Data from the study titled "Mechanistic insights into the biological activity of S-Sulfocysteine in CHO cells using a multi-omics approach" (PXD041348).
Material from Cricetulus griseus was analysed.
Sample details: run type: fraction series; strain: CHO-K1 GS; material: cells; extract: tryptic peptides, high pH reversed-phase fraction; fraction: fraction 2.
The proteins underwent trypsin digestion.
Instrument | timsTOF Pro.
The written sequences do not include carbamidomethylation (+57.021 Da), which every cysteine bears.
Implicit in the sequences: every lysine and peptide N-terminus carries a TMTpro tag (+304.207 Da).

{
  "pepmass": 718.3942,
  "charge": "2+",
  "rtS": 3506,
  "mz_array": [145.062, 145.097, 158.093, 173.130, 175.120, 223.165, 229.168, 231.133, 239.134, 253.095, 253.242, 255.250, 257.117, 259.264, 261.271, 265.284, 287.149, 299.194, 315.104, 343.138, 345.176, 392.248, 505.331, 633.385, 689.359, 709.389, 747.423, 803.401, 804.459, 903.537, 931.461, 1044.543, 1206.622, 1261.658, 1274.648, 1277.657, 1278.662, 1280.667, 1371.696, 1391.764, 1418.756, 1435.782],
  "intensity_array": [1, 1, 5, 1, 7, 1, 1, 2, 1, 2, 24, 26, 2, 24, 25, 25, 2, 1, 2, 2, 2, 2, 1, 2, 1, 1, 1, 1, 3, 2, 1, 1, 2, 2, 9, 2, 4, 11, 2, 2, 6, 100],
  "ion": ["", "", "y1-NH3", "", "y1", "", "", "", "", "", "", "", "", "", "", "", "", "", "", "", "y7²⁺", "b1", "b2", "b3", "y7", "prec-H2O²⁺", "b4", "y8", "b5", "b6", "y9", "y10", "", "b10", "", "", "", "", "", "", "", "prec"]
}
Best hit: SLQNGVTAADR
ID confidence: 90%
Mods: only the fixed ones | Elemental formula: C53[13C]7H103N17[15N]2O21 | Calculated monoisotopic mass: 1434.7751 Da | Mass error: -0.9 ppm | Measured neutral mass: 1434.774 Da | Order not fixed by the main ion series: T7-D10